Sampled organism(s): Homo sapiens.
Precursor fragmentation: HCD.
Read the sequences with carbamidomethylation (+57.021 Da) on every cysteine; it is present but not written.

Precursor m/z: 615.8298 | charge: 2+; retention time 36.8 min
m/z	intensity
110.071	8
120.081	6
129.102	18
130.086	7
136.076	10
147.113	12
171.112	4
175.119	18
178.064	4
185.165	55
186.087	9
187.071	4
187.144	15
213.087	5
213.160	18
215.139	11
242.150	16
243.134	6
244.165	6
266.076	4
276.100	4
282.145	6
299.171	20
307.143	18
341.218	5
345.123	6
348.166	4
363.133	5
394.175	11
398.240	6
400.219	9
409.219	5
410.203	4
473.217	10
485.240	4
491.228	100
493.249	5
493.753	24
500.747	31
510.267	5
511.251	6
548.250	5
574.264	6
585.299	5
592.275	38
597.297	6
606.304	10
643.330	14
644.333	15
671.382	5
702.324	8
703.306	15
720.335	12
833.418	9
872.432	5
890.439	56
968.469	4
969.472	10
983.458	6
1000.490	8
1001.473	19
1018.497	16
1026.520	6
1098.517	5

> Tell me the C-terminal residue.
It is lysine (K).

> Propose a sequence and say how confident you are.
VLQGLQTPSCK (99%)

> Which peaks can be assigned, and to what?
[(129.102, "y1-H2O"), (130.086, "y1-NH3"), (147.113, "y1"), (171.112, "int GL"), (185.165, "a2"), (186.087, "int QG"), (213.160, "b2"), (242.150, "int LQ"), (299.171, "int LQG"), (307.143, "y2"), (341.218, "b3"), (345.123, "int PSC"), (394.175, "y3"), (398.240, "b4"), (400.219, "int GLQT"), (473.217, "y4-H2O"), (491.228, "y4"), (500.747, "y9-H2O++"), (574.264, "y5-H2O"), (592.275, "y5"), (702.324, "y6-H2O"), (703.306, "y6-NH3"), (720.335, "y6"), (833.418, "y7"), (872.432, "y8-H2O"), (890.439, "y8"), (1000.490, "y9-H2O"), (1001.473, "y9-NH3"), (1018.497, "y9")]

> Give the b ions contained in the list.
b2, b3 and b4.

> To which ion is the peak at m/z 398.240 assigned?
mz=398.240; ion=b4; description=the first 4 residues (VLQG), charge 1+

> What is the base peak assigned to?
m/z 491.228 is due to y4, that is, the last 4 residues (PSCK), charge 1+.

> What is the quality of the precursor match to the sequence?
Theory gives m/z 615.8292; the error is then +1.0 ppm.